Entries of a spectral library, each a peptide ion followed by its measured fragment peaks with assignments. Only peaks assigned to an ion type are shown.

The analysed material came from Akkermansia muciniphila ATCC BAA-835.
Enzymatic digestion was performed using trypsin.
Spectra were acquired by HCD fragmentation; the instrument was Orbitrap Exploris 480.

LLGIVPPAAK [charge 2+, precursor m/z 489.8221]
mz:129.102 int:39 y1-H2O, mz:147.113 int:4 y1, mz:199.180 int:57 a2, mz:227.175 int:19 b2,
mz:270.182 int:7 internal GIV, mz:284.197 int:18 b3, mz:337.186 int:5 internal PPAA, mz:383.266 int:5 internal LGIV,
mz:386.241 int:8 y4, mz:483.292 int:100 y5, mz:582.361 int:28 y6, mz:695.450 int:3 y7,
mz:752.467 int:62 y8, mz:865.555 int:7 y9
Chance of being right: 99%

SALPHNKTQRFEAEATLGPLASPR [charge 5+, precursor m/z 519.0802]
mz:110.071 int:47 Imm-H, mz:131.081 int:13 a2, mz:159.077 int:10 b2, mz:320.693 int:42 y6^2,
mz:359.204 int:28 y3, mz:430.241 int:100 y4, mz:543.325 int:51 y5, mz:560.952 int:15 b15^3,
mz:594.639 int:14 b16^3, mz:640.373 int:26 y6, mz:697.399 int:16 y7, mz:805.407 int:29 b14^2,
mz:840.926 int:57 b15^2, mz:882.447 int:54 b16-H2O^2, mz:891.451 int:59 b16^2
Chance of being right: 99%